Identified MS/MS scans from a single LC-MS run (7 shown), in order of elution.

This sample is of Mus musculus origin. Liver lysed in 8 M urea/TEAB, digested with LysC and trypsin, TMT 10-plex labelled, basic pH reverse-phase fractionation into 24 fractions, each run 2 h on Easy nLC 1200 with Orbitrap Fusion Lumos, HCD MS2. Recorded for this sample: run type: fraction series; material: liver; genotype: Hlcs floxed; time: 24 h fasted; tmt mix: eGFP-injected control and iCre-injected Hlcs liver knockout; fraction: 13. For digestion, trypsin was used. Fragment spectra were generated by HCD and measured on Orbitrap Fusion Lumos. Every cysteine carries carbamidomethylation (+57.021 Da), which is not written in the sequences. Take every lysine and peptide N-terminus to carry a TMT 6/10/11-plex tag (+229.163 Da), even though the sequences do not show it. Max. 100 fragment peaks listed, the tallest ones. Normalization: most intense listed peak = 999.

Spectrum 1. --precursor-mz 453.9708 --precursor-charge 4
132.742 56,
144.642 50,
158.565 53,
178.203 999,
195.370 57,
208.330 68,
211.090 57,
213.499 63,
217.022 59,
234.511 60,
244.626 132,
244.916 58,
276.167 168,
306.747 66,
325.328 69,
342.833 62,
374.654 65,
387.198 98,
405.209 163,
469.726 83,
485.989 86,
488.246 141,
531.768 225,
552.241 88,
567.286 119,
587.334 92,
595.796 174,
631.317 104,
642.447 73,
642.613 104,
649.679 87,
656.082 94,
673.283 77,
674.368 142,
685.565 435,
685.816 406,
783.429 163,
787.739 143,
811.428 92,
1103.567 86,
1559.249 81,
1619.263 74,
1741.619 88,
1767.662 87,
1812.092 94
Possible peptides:
  AATNSHHGGAGAM[Oxidation]ETR (confident, 99%)
Modifications: oxidation on M13; Bond coverage: 9 of 15; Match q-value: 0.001; Source protein: Bcl2-associated agonist of cell death (Bad, Q61337); Location: 92-107; Organism: Mus musculus
Assignments:
531.768 b9²⁺
595.796 b11²⁺
276.167 y2
405.209 y3
783.429 a6
674.368 b5
488.246 y4-CH4SO
567.286 b10²⁺
631.317 b12²⁺
387.198 y3-H2O
811.428 b6
587.334 b4
552.241 y4

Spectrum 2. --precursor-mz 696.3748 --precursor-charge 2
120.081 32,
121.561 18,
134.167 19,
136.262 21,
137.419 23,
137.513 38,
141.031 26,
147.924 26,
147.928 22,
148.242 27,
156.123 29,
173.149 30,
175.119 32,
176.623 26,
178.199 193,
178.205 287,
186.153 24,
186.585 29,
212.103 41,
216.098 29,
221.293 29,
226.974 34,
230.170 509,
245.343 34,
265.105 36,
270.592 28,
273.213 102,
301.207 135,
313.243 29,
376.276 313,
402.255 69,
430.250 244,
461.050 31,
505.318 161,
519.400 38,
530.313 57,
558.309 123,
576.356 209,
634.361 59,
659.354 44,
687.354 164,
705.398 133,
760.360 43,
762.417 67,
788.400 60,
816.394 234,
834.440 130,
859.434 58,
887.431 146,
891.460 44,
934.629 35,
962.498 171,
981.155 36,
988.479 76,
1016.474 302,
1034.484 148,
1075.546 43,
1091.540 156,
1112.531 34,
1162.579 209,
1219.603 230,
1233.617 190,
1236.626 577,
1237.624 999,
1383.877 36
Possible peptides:
  AEQEEAEK (confident, 99%)
Modifications: only the fixed ones; Bond coverage: 7 of 7; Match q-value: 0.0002; Source protein: Ribosome biogenesis regulatory protein homolog (Rrs1, Q9CYH6); Location: 13-20; Organism: Mus musculus
Assignments:
230.170 intact tag
376.276 y1
1016.474 b7
430.250 b2
816.394 b5
576.356 y3
962.498 y6
687.354 b4
505.318 y2
1091.540 y7
887.431 b6
301.207 b1
705.398 y4
834.440 y5
558.309 b3
273.213 a1
988.479 a7
402.255 a2
788.400 a5
859.434 a6
530.313 a3
659.354 a4

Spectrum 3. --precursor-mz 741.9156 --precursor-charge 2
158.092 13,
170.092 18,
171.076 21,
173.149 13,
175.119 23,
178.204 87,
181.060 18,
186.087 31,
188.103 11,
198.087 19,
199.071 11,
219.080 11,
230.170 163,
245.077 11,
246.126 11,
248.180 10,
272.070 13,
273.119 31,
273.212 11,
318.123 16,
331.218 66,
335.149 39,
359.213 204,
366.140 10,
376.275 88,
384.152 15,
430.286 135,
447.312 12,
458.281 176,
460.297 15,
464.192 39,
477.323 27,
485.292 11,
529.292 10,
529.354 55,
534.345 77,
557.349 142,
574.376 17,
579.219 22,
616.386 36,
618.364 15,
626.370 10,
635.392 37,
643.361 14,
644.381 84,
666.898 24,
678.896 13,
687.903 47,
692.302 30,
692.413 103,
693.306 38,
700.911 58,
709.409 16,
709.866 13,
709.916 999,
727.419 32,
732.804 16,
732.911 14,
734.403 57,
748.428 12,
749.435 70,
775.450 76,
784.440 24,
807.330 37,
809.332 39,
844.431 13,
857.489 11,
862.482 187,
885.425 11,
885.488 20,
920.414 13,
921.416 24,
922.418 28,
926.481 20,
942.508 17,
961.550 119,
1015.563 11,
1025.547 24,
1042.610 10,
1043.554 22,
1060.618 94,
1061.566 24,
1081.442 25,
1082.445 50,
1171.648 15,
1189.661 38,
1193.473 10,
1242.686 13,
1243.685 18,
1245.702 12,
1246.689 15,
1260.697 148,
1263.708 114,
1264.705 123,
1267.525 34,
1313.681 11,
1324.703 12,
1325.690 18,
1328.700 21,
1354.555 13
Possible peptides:
  EVVSM[Oxidation]GTGTK (confident, 99%)
Modifications: oxidation on M5; Bond coverage: 9 of 9; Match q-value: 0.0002; Source protein: tRNA-specific adenosine deaminase 1 (Adat1, Q9JHI2); Location: 60-69; Organism: Mus musculus
Assignments:
709.916 parent-CH4SO²⁺
359.213 b1
862.482 y7-CH4SO
458.281 b2
230.170 intact tag
557.349 b3
430.286 a2
961.550 y8-CH4SO
692.413 y5
1060.618 y9-CH4SO
376.275 y1
644.381 b4
534.345 y3
775.450 y6-CH4SO
331.218 a1
529.354 a3
635.392 y4
616.386 a4
727.419 b5-CH4SO
477.323 y2
1025.547 y8
784.440 b6-CH4SO
1043.554 b9-CH4SO
885.488 b7-CH4SO
926.481 y7
942.508 b8-CH4SO
618.364 y4-NH3
460.297 y2-NH3
732.911 parent-H2O²⁺
626.370 b4-H2O

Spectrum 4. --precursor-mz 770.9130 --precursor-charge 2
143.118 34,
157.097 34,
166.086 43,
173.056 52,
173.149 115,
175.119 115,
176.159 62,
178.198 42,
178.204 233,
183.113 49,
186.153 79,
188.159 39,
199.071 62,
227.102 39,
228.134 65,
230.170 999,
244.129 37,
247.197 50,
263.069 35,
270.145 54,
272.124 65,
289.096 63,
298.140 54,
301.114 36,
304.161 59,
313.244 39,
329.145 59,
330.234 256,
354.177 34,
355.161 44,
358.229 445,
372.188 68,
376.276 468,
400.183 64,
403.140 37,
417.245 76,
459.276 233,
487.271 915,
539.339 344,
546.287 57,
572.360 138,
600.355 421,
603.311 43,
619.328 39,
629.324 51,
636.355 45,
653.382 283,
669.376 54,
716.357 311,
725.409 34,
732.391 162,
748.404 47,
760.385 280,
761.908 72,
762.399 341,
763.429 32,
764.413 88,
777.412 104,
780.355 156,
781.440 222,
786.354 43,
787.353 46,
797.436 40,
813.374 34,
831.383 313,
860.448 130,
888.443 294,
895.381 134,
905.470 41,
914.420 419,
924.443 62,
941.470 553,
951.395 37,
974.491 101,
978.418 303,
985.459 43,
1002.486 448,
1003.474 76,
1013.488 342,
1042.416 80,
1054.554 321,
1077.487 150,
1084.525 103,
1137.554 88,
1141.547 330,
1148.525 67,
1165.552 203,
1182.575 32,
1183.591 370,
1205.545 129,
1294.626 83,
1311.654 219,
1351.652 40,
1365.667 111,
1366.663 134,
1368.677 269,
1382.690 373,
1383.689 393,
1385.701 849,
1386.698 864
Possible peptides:
  QEICQNYK (confident, 99%)
Modifications: only the fixed ones; Bond coverage: 7 of 7; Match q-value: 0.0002
Assignments:
230.170 intact tag
487.271 b2
941.470 y5
376.276 y1
1002.486 b6
358.229 b1
600.355 b3
1183.591 y7
539.339 y2
762.399 parent-NH3²⁺
1054.554 y6
888.443 b5
653.382 y3
760.385 b4
330.234 a1
459.276 a2
781.440 y4
1165.552 b7
732.391 a4
572.360 a3
860.448 a5
974.491 a6
1137.554 a7
764.413 y4-NH3
761.908 parent-H2O²⁺
1148.525 b7-NH3
289.096 int(CQ)
924.443 y5-NH3
636.355 y3-NH3
985.459 b6-NH3
403.140 int(CQN)
763.429 y4-H2O

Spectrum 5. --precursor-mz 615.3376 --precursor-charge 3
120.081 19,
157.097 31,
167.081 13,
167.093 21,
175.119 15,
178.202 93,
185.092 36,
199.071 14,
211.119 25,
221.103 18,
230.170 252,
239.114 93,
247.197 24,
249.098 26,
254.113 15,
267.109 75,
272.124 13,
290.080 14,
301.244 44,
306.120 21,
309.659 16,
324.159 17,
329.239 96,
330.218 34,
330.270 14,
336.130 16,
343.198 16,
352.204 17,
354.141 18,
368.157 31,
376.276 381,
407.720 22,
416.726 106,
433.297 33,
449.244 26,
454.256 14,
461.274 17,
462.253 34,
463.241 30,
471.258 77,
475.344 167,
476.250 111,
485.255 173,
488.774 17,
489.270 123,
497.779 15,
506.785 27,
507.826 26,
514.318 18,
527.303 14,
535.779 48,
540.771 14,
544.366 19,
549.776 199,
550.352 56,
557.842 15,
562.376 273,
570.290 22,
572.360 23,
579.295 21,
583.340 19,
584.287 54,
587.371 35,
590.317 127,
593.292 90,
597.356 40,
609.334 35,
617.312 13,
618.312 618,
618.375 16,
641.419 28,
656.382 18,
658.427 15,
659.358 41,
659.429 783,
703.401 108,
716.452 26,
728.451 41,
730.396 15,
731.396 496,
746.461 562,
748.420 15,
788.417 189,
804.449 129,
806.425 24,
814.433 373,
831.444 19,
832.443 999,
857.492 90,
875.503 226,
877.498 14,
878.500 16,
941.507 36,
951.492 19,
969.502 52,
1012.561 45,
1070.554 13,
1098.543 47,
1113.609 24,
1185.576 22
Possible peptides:
  VCEITHESPSVK (confident, 99%)
Modifications: only the fixed ones; Bond coverage: 11 of 11; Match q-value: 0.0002; Source protein: Oxidoreductase NAD-binding domain-containing protein 1 (Oxnad1, Q8VE38); Location: 67-78; Organism: Mus musculus
Assignments:
832.443 b5
659.429 y4
618.312 b3
746.461 y5
731.396 b4
376.276 y1
814.433 b5-H2O
562.376 y3
230.170 intact tag
875.503 y6
549.776 b7²⁺
485.255 b6²⁺
475.344 y2
804.449 a5
590.317 a3
489.270 b2
476.250 b6-H2O²⁺
703.401 a4
329.239 b1
239.114 int(TH)
593.292 b8²⁺
857.492 y6-H2O
471.258 b2-H2O
267.109 int(HE)
584.287 b8-H2O²⁺
969.502 b6
1098.543 b7
1012.561 y7
301.244 a1
728.451 y5-H2O
941.507 a6
185.092 int(SP)
609.334 parent-H2O³⁺
330.218 y4²⁺
368.157 int(THE)
157.097 int(SP-CO)
641.419 y4-H2O
506.785 y7²⁺
249.098 int(HE-H2O)
211.119 int(TH-CO)
1113.609 y8
1185.576 b8
951.492 b6-H2O
544.366 y3-H2O
221.103 int(TH-H2O)
354.141 int(HES)
461.274 a2
336.130 int(HES-H2O)
497.779 y7-H2O²⁺
254.113 int(SPS-H2O)
540.771 b7-H2O²⁺
290.080 int(CE)
167.081 int(SP-H2O)
272.124 int(SPS)
1070.554 a7

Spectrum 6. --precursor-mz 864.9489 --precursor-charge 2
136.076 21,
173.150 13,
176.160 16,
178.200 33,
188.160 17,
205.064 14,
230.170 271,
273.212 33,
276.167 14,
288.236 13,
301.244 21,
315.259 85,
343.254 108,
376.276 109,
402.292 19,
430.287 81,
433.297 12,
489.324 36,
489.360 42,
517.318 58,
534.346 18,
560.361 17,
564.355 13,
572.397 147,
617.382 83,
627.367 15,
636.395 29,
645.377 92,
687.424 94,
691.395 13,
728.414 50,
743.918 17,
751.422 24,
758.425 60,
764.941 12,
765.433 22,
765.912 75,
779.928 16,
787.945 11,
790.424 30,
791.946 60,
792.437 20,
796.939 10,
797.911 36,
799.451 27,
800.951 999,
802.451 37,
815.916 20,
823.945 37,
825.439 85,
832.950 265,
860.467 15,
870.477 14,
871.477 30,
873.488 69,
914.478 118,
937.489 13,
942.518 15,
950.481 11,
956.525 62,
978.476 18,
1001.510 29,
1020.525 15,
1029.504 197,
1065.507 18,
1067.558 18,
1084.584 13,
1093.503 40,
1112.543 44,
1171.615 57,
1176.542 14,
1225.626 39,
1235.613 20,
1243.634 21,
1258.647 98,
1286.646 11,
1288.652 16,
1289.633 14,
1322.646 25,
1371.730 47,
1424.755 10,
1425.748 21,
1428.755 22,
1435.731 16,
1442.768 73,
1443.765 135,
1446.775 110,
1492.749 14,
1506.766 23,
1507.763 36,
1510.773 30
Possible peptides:
  LSSQM[Oxidation]ADDM[Oxidation]LK (confident, 99%)
Modifications: oxidation on M5 and oxidation on M9; Bond coverage: 9 of 10; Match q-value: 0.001; Source protein: 2-amino-3-ketobutyrate coenzyme A ligase, mitochondrial (Gcat, O88986); Location: 355-365; Organism: Mus musculus
Assignments:
230.170 intact tag
832.950 parent-CH4SO²⁺
1029.504 b8-CH4SO
572.397 y3-CH4SO
914.478 b7-CH4SO
376.276 y1
343.254 b1
687.424 y4-CH4SO
645.377 b4
315.259 a1
617.382 a4
430.287 b2
873.488 y6-CH4SO
517.318 b3
728.414 b5-CH4SO
489.360 y2
1093.503 b8
802.451 y5-CH4SO
489.324 a3
636.395 y3
799.451 b6-CH4SO
1322.646 y10-CH4SO
751.422 y4
1235.613 y9-CH4SO
402.292 a2
1065.507 a8
978.476 b7
1020.525 y7-CH4SO
627.367 b4-H2O
1289.633 b10-CH4SO
1176.542 b9-CH4SO
937.489 y6
950.481 a7

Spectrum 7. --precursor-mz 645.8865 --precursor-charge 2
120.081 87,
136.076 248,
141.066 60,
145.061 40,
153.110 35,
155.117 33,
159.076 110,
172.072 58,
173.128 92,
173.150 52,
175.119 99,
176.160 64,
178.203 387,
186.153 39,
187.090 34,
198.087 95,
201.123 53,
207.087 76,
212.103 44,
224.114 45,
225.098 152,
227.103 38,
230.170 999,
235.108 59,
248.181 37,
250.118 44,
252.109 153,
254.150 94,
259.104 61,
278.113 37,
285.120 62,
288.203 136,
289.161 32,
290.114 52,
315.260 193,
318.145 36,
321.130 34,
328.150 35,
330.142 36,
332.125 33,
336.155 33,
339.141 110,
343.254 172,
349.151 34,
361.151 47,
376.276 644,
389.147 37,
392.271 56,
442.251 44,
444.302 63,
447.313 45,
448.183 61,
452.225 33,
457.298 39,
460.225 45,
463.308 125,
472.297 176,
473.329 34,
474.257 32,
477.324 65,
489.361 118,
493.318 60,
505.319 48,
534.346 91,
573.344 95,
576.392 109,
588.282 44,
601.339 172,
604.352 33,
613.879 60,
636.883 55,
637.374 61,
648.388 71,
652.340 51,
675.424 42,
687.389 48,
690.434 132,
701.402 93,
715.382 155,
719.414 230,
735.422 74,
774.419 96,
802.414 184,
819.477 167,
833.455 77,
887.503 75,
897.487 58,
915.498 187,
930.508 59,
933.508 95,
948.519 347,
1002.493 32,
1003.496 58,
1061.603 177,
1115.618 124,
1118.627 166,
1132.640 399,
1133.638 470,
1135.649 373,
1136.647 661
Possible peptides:
  IEENSLK (confident, 99%)
Modifications: only the fixed ones; Bond coverage: 6 of 6; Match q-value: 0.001
Assignments:
230.170 intact tag
376.276 y1
948.519 y6
315.260 a1
915.498 b6
802.414 b5
472.297 b2
601.339 b3
343.254 b1
819.477 y5
715.382 b4
690.434 y4
489.361 y2
576.392 y3
774.419 a5
573.344 a3
887.503 a6
444.302 a2
637.374 parent-NH3²⁺
930.508 y6-H2O
897.487 b6-H2O
636.883 parent-H2O²⁺
687.389 a4